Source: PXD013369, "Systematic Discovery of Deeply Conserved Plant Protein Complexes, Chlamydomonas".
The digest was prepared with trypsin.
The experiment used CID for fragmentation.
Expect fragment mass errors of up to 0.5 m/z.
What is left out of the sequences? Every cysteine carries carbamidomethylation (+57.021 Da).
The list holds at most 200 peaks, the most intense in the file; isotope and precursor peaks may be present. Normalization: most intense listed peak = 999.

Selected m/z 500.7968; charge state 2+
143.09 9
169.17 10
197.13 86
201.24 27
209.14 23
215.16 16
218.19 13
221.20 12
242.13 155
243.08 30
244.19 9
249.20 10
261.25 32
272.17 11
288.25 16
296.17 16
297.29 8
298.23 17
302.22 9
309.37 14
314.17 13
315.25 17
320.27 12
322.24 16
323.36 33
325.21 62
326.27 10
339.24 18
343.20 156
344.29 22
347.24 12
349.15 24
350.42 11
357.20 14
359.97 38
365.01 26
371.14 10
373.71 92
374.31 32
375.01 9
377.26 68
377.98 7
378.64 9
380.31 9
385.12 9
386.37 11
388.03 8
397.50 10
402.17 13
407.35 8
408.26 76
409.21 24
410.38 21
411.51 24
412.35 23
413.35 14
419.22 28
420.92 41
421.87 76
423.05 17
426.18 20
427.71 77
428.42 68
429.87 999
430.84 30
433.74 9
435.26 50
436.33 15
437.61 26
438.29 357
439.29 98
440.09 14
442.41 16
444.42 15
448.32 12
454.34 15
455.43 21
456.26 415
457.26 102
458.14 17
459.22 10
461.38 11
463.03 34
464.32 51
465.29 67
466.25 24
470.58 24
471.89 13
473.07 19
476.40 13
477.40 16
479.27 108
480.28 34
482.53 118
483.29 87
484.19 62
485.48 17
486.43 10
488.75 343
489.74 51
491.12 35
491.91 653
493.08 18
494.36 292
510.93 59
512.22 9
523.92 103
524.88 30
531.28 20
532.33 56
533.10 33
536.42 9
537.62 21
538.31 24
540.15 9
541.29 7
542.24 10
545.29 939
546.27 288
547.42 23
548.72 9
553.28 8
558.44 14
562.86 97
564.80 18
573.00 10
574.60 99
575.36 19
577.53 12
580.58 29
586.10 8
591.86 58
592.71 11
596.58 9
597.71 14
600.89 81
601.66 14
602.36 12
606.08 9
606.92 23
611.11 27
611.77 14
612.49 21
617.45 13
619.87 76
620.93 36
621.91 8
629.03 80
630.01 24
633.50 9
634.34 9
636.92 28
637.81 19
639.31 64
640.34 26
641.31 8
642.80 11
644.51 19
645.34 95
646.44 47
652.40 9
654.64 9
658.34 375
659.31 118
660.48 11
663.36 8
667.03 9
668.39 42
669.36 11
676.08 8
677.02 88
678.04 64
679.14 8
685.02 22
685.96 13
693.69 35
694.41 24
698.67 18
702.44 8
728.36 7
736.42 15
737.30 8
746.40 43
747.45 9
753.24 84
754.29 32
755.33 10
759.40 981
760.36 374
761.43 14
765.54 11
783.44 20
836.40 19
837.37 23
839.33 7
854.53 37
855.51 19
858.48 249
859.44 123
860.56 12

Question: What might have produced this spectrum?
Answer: AAVTIPVMAK 99%

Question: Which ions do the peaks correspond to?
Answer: 349.15 y3+ +MAK; 545.29 y5+ +PV; 658.34 y6+ +I; 759.40 y7+ +T; 858.48 y8+ +V; 429.87 y8++; 242.13 b3+ +AAV; 343.20 b4+ +T; 456.26 b5+ +I; 783.44 b8+ +PVM; 854.53 b9+ +A; 325.21 b4-H2O+; 438.29 b5-H2O+; 491.91 p-H2O++; 439.29 b5-H2O+ M+1; 457.26 b5+ M+1; 546.27 y5+ M+1; 659.31 y6+ M+1; 760.36 y7+ M+1; 855.51 b9+ M+1; 859.44 y8+ M+1

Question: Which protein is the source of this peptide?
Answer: pyridoxal 5'-phosphate synthase (glutamine hydrolyzing) (CHLRE_15g643550v5, A0A2K3CWZ6), residues 75 to 84.

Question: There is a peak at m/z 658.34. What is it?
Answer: Identity of m/z 658.34: y6+ - the last 6 residues (IPVMAK), charge 1+.

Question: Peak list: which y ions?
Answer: y3, y5, y6, y7 and y8.